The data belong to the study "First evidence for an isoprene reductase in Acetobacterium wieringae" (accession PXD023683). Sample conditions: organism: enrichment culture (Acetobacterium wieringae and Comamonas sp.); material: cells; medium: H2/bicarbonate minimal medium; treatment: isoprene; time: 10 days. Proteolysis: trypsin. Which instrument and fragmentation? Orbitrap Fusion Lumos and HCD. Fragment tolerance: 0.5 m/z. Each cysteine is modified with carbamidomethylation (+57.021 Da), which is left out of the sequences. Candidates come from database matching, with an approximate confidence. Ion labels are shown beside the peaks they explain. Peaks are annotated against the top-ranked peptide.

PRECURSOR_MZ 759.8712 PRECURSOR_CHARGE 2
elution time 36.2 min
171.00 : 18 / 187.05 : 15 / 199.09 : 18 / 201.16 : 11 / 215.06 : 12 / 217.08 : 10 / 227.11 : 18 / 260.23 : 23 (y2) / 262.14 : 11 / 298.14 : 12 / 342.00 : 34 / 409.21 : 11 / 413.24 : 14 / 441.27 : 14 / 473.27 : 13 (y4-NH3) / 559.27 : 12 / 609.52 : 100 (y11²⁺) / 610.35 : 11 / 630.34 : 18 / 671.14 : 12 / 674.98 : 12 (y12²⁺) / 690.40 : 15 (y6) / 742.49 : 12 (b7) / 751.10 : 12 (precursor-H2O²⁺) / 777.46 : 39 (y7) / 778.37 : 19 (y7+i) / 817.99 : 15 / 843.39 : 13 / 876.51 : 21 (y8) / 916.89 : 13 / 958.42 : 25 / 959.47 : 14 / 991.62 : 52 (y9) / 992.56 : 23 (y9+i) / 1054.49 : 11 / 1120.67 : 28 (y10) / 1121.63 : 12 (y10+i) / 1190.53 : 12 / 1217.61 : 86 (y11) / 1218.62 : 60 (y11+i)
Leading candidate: GLMPEDVSSLDDLK (99%)
Formula: C64H107N15O25S | Calculated monoisotopic mass: 1517.7283 Da | Precursor mass error: -0.3 ppm | Cleavages seen: 8 of 13 | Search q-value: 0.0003 | Neutral mass: 1517.728 Da | Order taken from the database: G1-L2, S9-D12, L13-K14